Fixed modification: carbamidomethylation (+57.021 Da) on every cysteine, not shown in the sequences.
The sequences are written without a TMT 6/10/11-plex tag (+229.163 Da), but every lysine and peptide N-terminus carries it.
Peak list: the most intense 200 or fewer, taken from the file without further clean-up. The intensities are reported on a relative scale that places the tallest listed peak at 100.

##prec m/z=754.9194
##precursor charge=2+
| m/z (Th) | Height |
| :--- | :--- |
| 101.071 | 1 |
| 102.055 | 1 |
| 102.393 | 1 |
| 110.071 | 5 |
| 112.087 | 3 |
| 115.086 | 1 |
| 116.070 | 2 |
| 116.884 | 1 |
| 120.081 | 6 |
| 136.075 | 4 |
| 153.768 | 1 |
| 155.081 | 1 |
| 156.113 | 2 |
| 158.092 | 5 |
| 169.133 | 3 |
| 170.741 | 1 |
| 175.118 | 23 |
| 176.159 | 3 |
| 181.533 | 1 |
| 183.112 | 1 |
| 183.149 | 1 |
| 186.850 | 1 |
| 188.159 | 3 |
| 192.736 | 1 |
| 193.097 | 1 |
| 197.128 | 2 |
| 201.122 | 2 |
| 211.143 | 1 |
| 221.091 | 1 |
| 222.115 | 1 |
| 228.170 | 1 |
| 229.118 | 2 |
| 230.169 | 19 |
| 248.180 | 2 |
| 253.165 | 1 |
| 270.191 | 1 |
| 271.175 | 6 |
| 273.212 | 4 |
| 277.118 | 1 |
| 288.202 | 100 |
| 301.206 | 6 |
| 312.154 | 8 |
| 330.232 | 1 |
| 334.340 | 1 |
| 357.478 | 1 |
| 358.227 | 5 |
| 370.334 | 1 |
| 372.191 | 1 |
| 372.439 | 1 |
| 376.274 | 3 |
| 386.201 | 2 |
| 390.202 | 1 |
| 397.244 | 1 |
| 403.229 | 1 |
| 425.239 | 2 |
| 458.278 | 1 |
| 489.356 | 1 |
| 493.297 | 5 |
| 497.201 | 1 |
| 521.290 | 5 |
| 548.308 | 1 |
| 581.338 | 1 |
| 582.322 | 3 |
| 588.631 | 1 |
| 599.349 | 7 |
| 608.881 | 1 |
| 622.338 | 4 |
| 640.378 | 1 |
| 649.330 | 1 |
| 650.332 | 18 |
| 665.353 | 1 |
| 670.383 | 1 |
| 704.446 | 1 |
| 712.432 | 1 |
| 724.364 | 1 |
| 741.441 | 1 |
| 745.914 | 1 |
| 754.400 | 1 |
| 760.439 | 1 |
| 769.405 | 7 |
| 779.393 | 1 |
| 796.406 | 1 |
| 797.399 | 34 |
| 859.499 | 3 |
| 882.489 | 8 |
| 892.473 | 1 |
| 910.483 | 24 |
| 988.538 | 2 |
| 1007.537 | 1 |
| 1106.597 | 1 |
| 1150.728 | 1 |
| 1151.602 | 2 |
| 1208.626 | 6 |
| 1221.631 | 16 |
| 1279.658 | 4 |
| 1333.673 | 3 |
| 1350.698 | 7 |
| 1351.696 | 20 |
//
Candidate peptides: {"AGYEFIPVDLR": 0.99}
Elemental formula: C68[13C]4H110N15[15N]O19; Theoretical neutral mass: 1507.8238 Da; Mass error: +0.3 ppm; Bonds covered: 10 of 10; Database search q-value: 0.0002; Source protein: DUF4062 domain-containing protein (NEMVEDRAFT_v1g133949, A7SVC1); Location: 39-49; Species: Nematostella vectensis; Measured neutral mass: 1507.824 Da
Annotation:
- Imm-E, 102.055
- Imm-R-NH3, 112.087
- Imm-F, 120.081
- Imm-Y, 136.075
- y1-NH3, 158.092
- int PV-CO, 169.133
- y1, 175.118
- int IP-CO, 183.149
- int GY-CO, 193.097
- int PV, 197.128
- int DL-CO, 201.122
- int IP, 211.143
- int GY, 221.091
- int DL, 229.118
- cleaved tag, 230.169
- y2-H2O, 270.191
- y2-NH3, 271.175
- a1, 273.212
- int EF, 277.118
- y2, 288.202
- b1, 301.206
- int PVD, 312.154
- a2, 330.232
- b2, 358.227
- int EFI-H2O, 372.191
- y3-NH3, 386.201
- int EFI, 390.202
- y3, 403.229
- int IPVD, 425.239
- a3, 493.297
- int GYEF, 497.201
- b3, 521.290
- y5-H2O, 581.338
- y5-NH3, 582.322
- y5, 599.349
- a4, 622.338
- b4, 650.332
- y6, 712.432
- parent-H2O^2, 745.914
- a5, 769.405
- b5-H2O, 779.393
- b5, 797.399
- y7, 859.499
- a6, 882.489
- b6-H2O, 892.473
- b6, 910.483
- y8, 988.538
- b7, 1007.537
- b8, 1106.597
- y9, 1151.602
- y10, 1208.626
- b9, 1221.631

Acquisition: Organism(s): Nematostella vectensis. Sample conditions: material: decellularized mesoglea (extracellular matrix). enzyme=trypsin. Data acquired on Q Exactive.